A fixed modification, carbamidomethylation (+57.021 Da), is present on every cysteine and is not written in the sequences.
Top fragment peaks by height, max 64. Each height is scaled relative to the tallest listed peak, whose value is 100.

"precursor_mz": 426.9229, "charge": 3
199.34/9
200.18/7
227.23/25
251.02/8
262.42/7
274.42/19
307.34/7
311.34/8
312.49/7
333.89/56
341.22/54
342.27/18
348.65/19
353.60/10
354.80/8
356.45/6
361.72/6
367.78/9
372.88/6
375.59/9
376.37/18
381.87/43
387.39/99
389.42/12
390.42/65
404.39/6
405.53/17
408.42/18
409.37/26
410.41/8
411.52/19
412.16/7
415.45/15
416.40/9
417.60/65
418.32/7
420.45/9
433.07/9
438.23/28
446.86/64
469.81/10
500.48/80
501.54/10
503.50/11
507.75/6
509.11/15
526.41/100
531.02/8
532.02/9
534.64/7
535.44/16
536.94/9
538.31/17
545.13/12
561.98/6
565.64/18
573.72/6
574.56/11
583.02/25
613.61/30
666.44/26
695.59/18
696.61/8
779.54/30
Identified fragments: 274.42 [y2 +VR], 387.39 [y3 +L], 500.48 [y4 +L], 251.02 [y4 2+], 526.41 [b5], 779.54 [b8 +GVP], 390.42 [b8 2+], 446.86 [b9 2+ +L], 503.50 [b10 2+ +L], 227.23 [b2-H2O], 501.54 [y4 isotope]
Candidate: [+42.0106]-MAAPIGVPLLVR - 70%; else something unlisted - 30%

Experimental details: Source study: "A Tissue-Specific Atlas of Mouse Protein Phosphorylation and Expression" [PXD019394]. Derived from Mus musculus. Tissue protein extracts separated by SDS-PAGE (65 µg), gel slices digested in-gel with trypsin; phosphopeptides enriched by SCX fractionation and IMAC; LC-MS/MS on LTQ-Velos-Orbitrap. The sample: run type: fraction series; material: brain; extract: whole proteome, in-gel tryptic digest; fraction: 9. enzyme=trypsin. The experiment used CID for fragmentation. Fragment tolerance: 0.5 m/z.